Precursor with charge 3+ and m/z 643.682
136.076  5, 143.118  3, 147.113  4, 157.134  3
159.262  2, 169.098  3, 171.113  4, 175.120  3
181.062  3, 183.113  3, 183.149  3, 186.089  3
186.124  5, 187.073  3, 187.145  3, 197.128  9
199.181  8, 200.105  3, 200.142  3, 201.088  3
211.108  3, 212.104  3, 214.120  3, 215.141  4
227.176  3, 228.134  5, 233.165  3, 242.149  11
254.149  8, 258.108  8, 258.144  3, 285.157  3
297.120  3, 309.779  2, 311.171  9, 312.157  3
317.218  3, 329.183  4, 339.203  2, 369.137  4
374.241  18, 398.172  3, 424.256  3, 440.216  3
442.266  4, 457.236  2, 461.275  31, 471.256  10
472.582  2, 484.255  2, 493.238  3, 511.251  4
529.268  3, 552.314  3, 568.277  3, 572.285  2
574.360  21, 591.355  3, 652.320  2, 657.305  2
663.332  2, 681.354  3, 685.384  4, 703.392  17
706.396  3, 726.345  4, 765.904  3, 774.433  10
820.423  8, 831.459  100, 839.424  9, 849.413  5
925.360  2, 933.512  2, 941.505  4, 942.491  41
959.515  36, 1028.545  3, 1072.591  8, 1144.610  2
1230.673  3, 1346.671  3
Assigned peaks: 143.118 -> int LG-CO, 147.113 -> y1, 171.113 -> int LG, 186.089 -> int QG, 187.073 -> int EG, 187.145 -> int TL-CO, 197.128 -> int TL-H2O, 201.088 -> int AE, 215.141 -> int TL, 228.134 -> int GGL, 242.149 -> int IQ, 258.108 -> b3, 258.144 -> int GLS, 297.120 -> b4-H2O, 317.218 -> y3, 329.183 -> int GTLG, 374.241 -> y4, 398.172 -> b5-H2O, 461.275 -> y5, 471.256 -> y10-H2O^2, 511.251 -> b6-H2O, 529.268 -> b6, 568.277 -> b7-H2O, 574.360 -> y6, 681.354 -> b8-H2O, 685.384 -> y7-H2O, 703.392 -> y7, 774.433 -> y8, 831.459 -> y9, 839.424 -> b10-H2O, 941.505 -> y10-H2O, 942.491 -> y10-NH3, 959.515 -> y10, 1072.591 -> y11, 1230.673 -> y13
Top hit: GAEGTLGLSAIQGAELSGGLK [99%]
Molecular formula: C82H141N23O30
Intensity explained: 72%
Cleavages seen: 13 of 20
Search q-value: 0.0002
Protein: Uncharacterized protein (BJF96_g8607, A0A2J8CKR7)
Protein positions: 142-162
Protein's organism: Verticillium dahliae
Order taken from the database: G1-E3, G4-L6, G7-L8, S9-A10, G19-L20

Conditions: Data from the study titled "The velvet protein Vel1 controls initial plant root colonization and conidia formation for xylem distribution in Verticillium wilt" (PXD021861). The specimen is from Verticillium dahliae JR2. Conditions of this sample: strain: JR2; material: mycelium; medium: potato dextrose medium; time: 72 h growth; extract: GFP-Trap affinity pull-down. The peptides result from digestion with trypsin. Instrument: Q Exactive HF. The peak lists were processed by MaxQuant, which moves fragments of known charge to their 1+ m/z.